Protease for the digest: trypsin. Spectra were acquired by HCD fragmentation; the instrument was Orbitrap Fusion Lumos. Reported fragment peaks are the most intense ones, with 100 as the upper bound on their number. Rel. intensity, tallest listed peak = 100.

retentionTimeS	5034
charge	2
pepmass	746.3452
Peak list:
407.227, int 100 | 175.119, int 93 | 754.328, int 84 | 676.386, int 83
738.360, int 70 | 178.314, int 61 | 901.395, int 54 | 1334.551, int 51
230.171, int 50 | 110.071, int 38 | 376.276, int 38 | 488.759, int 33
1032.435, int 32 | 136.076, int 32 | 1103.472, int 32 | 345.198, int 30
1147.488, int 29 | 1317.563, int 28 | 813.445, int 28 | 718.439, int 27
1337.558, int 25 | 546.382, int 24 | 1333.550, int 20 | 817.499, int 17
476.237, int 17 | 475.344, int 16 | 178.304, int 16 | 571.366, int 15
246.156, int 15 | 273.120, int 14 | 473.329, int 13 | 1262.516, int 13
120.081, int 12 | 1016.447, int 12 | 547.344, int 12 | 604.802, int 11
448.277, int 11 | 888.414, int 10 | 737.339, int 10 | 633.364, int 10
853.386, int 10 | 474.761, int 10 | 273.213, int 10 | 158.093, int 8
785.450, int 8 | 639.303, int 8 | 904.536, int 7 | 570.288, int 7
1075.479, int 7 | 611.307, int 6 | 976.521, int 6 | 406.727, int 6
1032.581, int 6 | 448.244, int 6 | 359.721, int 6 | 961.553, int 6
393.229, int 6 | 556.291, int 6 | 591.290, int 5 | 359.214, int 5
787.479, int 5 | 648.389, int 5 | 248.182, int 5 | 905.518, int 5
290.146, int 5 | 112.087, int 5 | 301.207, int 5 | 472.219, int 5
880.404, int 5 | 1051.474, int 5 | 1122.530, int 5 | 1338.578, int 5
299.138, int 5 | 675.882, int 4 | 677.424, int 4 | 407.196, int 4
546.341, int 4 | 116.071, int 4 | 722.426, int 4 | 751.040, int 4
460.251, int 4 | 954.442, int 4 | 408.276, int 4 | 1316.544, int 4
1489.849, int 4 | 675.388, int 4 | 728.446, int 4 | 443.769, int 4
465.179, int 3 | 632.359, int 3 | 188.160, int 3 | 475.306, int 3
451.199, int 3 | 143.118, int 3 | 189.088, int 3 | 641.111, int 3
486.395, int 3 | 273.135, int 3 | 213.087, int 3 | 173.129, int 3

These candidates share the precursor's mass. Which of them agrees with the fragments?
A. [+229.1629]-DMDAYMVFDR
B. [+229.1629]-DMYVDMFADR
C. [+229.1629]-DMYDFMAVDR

Answer: C, [+229.1629]-DMYDFMAVDR.

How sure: 99%
Explained peaks: 175.119 = y1; 290.146 = y2; 460.251 = y4; 591.290 = y5; 738.360 = y6; 853.386 = y7; 1016.447 = y8; 1147.488 = y9; 345.198 = b1; 476.237 = b2; 639.303 = b3; 754.328 = b4; 901.395 = b5; 1032.435 = b6; 1103.472 = b7; 1317.563 = b9; 158.093 = y1-17; 273.120 = y2-17; 448.244 = a2; 611.307 = a3; 1075.479 = a7; 737.339 = prec-18^2; 465.179 = DFMA internal; 112.087 = imm R-17; 120.081 = imm F; 136.076 = imm Y; 230.171 = cleaved tag
Likely also present: [+229.1629]-EIVFVSGATEANNMAVK[+229.1629] (3+, m/z 746.75): 376.276 = y1; 475.344 = y2; 546.382 = y3; 571.366 = b3; 677.424 = y4; 817.499 = b5; 904.536 = b6; 961.553 = b7